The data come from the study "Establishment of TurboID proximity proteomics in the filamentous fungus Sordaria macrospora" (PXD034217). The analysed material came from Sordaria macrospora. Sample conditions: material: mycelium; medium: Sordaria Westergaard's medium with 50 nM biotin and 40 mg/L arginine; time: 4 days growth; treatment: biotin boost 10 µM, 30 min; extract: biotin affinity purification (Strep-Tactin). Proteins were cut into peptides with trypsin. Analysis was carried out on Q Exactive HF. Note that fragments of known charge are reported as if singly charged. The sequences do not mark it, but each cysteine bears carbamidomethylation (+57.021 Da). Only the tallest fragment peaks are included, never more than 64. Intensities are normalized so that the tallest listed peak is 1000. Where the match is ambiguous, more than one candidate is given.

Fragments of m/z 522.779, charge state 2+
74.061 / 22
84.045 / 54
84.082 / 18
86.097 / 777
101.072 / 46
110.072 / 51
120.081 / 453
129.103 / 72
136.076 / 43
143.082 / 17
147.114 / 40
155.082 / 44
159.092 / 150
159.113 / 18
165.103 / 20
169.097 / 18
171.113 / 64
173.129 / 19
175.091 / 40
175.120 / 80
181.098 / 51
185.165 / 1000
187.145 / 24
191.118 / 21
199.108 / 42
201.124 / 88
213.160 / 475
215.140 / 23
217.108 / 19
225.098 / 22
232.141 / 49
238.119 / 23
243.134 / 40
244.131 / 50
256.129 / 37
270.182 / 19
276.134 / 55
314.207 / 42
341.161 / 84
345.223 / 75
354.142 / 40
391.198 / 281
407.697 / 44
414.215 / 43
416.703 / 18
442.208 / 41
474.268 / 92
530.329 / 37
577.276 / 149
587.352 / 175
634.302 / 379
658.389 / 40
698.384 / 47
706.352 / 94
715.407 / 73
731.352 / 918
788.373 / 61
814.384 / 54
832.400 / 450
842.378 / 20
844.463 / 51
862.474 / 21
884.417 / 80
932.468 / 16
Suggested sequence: LVTPGWFD[-18.0106]K - 90%
Theoretical neutral mass: 1043.5440 Da; Backbone bonds with an ion: 7 of 8; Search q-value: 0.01; Protein match: Uncharacterized protein (SMACR_01282, A0A8S8ZXI4); Taxon: Sordaria macrospora; Neutral mass: 1043.543 Da
Identified fragments: imm. T = 74.061, imm. K-NH3 = 84.082, imm. L/I = 86.097, imm. F = 120.081, y1-H2O = 129.103, y1 = 147.114, PG internal = 155.082, imm. W = 159.092, TP-CO internal = 171.113, VT-CO internal = 173.129, TP-H2O internal = 181.098, a2 = 185.165, TP internal = 199.108, VT internal = 201.124, b2 = 213.160, TPG-H2O internal = 238.119, y2 = 244.131, TPG internal = 256.129, b3 = 314.207, PGW internal = 341.161, y3 = 391.198, y7-H2O²⁺ = 407.697, y7²⁺ = 416.703, TPGW internal = 442.208, y4 = 577.276, y5 = 634.302, y6 = 731.352, y7-H2O = 814.384, y7 = 832.400